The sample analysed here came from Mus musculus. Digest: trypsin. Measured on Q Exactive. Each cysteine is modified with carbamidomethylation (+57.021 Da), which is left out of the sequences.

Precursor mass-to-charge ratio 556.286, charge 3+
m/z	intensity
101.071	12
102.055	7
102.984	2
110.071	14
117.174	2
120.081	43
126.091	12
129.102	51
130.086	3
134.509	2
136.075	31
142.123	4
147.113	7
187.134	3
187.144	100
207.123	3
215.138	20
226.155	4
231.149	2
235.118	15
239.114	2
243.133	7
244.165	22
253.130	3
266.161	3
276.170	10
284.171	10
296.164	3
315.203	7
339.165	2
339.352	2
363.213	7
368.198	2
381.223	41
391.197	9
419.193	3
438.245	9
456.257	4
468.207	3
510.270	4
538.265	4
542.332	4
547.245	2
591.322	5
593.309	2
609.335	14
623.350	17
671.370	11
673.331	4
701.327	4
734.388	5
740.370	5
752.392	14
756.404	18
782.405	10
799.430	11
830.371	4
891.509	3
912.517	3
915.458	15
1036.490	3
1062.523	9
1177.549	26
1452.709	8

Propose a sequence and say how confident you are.
TIFKDFYELEPHK
ID confidence: very strong
Also possible: none close

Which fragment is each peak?
147.113 is y1, 284.171 is y2, 381.223 is y3, 510.270 is y4, 623.350 is y5, 1062.523 is y8, 1177.549 is y9, 1452.709 is y11, 215.138 is b2, 752.392 is b6, 915.458 is b7, 129.102 is y1-H2O, 130.086 is y1-NH3, 266.161 is y2-H2O, 363.213 is y3-H2O, 734.388 is b6-H2O, 187.144 is a2, 207.123 is PH-CO internal, 235.118 is PH internal, 243.133 is EL internal, 276.170 is FK internal, 391.197 is FKD internal, 538.265 is FKDF internal, 102.055 is E immonium, 110.071 is H immonium, 120.081 is F immonium, 136.075 is Y immonium

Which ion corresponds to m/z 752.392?
m/z: 752.392 | Ion: b6 | Description: the first 6 residues (TIFKDF), charge 1+

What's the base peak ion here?
mz=187.144; ion=a2; description=the first 2 residues (TI), charge 1+, minus CO

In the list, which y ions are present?
y1, y2, y3, y4, y5, y8, y9 and y11.

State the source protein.
Glycogen phosphorylase, muscle form (Pygm, Q9WUB3), residues 467 to 479 (not unique: other genes encoding it, 1).